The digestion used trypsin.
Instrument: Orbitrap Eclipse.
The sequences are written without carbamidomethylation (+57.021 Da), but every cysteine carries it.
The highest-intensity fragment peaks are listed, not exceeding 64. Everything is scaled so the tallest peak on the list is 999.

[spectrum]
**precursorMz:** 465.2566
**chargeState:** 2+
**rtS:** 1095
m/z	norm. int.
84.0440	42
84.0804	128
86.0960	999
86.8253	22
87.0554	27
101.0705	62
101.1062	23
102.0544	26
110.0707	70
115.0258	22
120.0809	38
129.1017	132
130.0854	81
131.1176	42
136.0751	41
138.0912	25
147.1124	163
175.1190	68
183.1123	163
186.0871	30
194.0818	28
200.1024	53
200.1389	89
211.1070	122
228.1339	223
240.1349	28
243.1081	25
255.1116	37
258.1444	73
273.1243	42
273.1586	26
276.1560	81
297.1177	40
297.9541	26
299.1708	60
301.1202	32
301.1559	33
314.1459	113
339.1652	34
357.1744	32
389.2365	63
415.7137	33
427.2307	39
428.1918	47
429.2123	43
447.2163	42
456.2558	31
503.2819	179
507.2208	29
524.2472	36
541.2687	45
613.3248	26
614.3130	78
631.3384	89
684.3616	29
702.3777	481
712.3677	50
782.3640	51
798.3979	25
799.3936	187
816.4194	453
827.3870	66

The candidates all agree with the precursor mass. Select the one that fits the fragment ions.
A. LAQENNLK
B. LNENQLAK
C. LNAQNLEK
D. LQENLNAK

Candidate C.

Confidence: 99%
Peak labels: imm E-H2O 84.0440; imm K-NH3 84.0804; imm L/I 86.0960; imm N 87.0554; imm Q 101.0705; imm K 101.1062; imm E 102.0544; y1-H2O 129.1017; y1-NH3 130.0854; y1 147.1124; internal NA 186.0871; internal AQ 200.1024; a2 200.1389; b2-NH3 211.1070; b2 228.1339; internal QN 243.1081; y2-H2O 258.1444; y2 276.1560; b3 299.1708; internal NAQ 314.1459; internal NLE-H2O 339.1652; internal NLE 357.1744; y3 389.2365; b4 427.2307; y4 503.2819; b5-NH3 524.2472; b5 541.2687; y5-H2O 613.3248; y5-NH3 614.3130; y5 631.3384; y6-H2O 684.3616; y6 702.3777; y7-NH3 799.3936; y7 816.4194